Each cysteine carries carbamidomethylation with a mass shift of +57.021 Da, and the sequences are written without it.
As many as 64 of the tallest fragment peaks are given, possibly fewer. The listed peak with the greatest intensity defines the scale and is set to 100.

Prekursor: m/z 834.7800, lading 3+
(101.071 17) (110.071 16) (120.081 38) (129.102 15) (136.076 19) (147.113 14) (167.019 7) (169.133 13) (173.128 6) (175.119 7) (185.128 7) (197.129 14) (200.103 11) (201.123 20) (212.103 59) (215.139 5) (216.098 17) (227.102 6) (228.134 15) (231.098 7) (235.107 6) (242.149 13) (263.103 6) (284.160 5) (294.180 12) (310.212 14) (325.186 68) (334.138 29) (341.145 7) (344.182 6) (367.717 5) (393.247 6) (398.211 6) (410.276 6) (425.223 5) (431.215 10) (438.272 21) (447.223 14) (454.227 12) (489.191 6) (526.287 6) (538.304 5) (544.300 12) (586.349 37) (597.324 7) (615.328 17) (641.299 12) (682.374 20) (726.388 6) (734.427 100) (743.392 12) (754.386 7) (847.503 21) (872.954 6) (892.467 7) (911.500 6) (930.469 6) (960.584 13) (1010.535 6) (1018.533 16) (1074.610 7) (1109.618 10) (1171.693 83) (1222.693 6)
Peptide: VTTELAQADSSQVPNLIPVLMFK selected as M+1 (prob. 85%) or VTTELAQADSSQ[+0.9840]VPNLIPVLMFK (prob. 5%)
The extra dalton could be deamidation or an isotope peak.
Mods: none
Share of listed intensity explained: 72%
Bonds covered: 13 of 22
Source protein: Focadhesin (FOCAD, Q5VW36)
Taxon: Homo sapiens
Neutral mass: 2501.318 Da (M+1 peak)
Order not fixed by the main ion series: V1-T2, T3-E4, A8-V13, P14-N15, P18-V19
Interpreted peaks for the leading candidate: Q immonium = 101.071, F immonium = 120.081, y1-H2O = 129.102, y1 = 147.113, int VP-CO = 169.133, a2 = 173.128, int LA = 185.128, int VP = 197.129, int AQ = 200.103, b2 = 201.123, int PN = 212.103, int SQ = 216.098, int QV = 228.134, int TE = 231.098, b3-H2O = 284.160, y2 = 294.180, int IPV = 310.212, int QVP = 325.186, int TEL = 344.182, y6++ = 367.717, y3 = 425.223, b4 = 431.215, int PNLI = 438.272, b5-H2O = 526.287, y4 = 538.304, b5 = 544.300, y10++ = 586.349, b6-H2O = 597.324, b6 = 615.328, y6 = 734.427, b7 = 743.392, y7 = 847.503, y8 = 960.584, y10 = 1171.693

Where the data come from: Taxon: Homo sapiens. Sample conditions: material: prostate tissue, FFPE radical prostatectomy; method: Super-SILAC spike-in standard, Q Exactive; extract: whole cell protein extract, FASP digest, SAX fractionation. Proteolytic enzyme: trypsin. The technique used to fragment the peptides was HCD.